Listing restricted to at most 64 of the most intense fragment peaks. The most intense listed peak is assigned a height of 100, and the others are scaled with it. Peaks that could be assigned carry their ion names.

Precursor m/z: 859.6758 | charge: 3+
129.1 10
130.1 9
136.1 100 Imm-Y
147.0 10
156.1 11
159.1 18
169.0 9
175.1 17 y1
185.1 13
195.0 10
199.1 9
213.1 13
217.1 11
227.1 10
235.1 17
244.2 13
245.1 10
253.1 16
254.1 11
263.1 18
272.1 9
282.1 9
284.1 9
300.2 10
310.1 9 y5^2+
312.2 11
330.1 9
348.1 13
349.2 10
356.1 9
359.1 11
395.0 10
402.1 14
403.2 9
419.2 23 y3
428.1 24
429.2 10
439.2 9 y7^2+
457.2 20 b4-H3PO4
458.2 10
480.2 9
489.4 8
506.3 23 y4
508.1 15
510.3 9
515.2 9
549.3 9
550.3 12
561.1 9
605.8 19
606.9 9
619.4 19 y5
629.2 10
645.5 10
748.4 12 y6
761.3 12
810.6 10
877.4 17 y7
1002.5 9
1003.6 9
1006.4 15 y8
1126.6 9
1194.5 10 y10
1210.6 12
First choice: HS(ph)SYPAGTEEDEGMEEELSPFR (prob. 35%); alternatively HSS(ph)YPAGTEEDEGMEEELSPFR (prob. 35%); alternatively HSSYPAGT(ph)EEDEGMEEELSPFR (prob. 15%); alternatively something else (prob. 15%)
Positional isomers that this scan does not fully resolve.
Neutral mass: 2576.006 Da

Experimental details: The biological material was derived from Mus musculus. Tandem mass spectra were obtained on Orbitrap Fusion Lumos. The fragment scans are low resolution (about ±0.5 m/z).